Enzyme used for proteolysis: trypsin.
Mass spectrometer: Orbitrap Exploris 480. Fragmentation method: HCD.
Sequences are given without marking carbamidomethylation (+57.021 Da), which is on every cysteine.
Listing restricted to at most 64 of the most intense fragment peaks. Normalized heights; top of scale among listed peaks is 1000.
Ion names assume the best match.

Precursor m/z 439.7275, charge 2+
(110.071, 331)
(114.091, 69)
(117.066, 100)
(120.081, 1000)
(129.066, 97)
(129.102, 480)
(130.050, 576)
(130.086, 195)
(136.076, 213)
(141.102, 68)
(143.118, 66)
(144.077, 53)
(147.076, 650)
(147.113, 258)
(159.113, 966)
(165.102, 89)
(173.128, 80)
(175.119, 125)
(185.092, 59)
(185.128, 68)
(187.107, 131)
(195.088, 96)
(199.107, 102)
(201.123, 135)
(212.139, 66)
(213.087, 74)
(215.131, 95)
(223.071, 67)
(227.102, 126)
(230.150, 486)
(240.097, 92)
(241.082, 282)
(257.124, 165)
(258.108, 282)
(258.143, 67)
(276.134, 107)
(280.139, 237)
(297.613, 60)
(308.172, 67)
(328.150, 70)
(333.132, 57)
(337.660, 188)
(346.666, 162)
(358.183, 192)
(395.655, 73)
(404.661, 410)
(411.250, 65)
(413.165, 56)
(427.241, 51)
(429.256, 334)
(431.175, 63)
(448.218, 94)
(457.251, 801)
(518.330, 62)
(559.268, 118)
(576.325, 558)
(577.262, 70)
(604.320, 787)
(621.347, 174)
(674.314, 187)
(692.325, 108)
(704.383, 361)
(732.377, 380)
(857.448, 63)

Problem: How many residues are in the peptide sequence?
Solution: It has 7 residues.

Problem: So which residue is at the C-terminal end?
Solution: The residue is glutamine (Q).

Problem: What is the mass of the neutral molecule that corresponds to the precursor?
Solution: Subtract 1.00728 from the m/z and multiply the result by 2: 877.440 Da.

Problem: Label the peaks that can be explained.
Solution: imm. F = 120.081, y1-H2O = 129.066, y1-NH3 = 130.050, y1 = 147.076, y2-H2O = 257.124, y2-NH3 = 258.108, b3 = 358.183, a4 = 429.256, internal-NSVF = 448.218, b4 = 457.251, a5 = 576.325, b5 = 604.320, a6 = 704.383, b6 = 732.377

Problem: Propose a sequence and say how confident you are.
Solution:
#1 RNSVFQQ	90%